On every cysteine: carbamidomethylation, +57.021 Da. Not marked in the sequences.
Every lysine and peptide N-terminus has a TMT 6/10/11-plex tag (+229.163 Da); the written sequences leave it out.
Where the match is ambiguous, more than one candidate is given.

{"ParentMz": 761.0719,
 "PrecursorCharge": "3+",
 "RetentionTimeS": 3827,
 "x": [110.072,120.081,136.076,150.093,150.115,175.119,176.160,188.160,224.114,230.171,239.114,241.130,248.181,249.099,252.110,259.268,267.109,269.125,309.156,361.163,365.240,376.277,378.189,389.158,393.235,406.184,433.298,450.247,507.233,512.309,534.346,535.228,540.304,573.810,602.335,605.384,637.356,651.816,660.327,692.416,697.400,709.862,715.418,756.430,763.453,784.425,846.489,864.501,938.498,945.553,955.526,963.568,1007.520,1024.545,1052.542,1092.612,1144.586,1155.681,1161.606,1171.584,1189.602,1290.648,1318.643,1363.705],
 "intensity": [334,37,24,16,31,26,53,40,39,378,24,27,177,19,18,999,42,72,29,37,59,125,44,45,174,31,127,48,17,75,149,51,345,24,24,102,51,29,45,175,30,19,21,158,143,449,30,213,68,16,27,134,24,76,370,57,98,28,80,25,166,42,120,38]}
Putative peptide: YFPFPGNHEVTASATGK, probability 99%
Monoisotopic mass: 2280.1945 Da | Cleavages seen: 15 of 16 | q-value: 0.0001 | Protein match: Sucrose-6-phosphate hydrolase (sacA, P07819) | Protein positions: 452-468 | Precursor neutral mass: 2280.194 Da | Order taken from the database: P5-G6
Ions assigned:
- immonium H, 110.072
- immonium F, 120.081
- immonium Y, 136.076
- int(NH-CO), 224.114
- whole tag, 230.171
- int(HE-CO), 239.114
- int(HE-H2O), 249.099
- int(NH), 252.110
- int(HE), 267.109
- int(PGN), 269.125
- a_1, 365.240
- y_1, 376.277
- b_1, 393.235
- int(PGNH), 406.184
- y_2, 433.298
- a_2, 512.309
- y_3, 534.346
- int(PGNHE), 535.228
- b_2, 540.304
- y_4, 605.384
- b_3, 637.356
- y_5, 692.416
- a_4, 756.430
- y_6, 763.453
- b_4, 784.425
- y_7-H2O, 846.489
- y_7, 864.501
- b_6, 938.498
- y_8-H2O, 945.553
- y_8, 963.568
- a_7, 1024.545
- b_7, 1052.542
- y_9, 1092.612
- a_8, 1161.606
- b_8-H2O, 1171.584
- b_8, 1189.602
- a_9, 1290.648
- b_9, 1318.643

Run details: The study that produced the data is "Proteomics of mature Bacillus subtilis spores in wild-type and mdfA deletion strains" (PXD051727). Sample: Bacillus subtilis PY79. Experimental condition: strain: PY79; material: mature spores; extract: high pH reversed-phase peptide fraction; fraction: 6. The peptides result from digestion with trypsin. Instrument for these spectra: Orbitrap Fusion.